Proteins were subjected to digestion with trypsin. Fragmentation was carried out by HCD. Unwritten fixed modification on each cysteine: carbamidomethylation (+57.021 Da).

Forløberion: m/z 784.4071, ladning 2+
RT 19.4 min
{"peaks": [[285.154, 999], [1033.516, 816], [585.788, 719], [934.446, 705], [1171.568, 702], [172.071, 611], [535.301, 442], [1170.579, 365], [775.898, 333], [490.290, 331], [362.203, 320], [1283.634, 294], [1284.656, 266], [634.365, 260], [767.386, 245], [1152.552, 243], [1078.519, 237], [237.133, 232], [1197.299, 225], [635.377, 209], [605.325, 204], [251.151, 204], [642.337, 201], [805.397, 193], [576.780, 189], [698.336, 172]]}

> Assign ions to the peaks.
362.203 (y4) | 490.290 (y5 +K) | 605.325 (y6 +D) | 805.397 (y8 +AE) | 934.446 (y9 +E) | 1033.516 (y10 +V) | 1170.579 (y11 +H) | 585.788 (y11^2) | 1283.634 (y12 +L) | 642.337 (y12^2) | 172.071 (b2 +NG) | 285.154 (b3 +I) | 535.301 (b5 +LH) | 634.365 (b6 +V) | 1078.519 (b10) | 1152.552 (y11-H2O) | 576.780 (y11-H2O^2) | 775.898 (p-NH3^2) | 237.133 (int HV) | 251.151 (int LH)

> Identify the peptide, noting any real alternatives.
1. NGILHVEAEDKGTGK [confident]

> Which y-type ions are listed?
y4, y5, y6, y8, y9, y10, y11 and y12.

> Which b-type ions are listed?
b2, b3, b5, b6 and b10.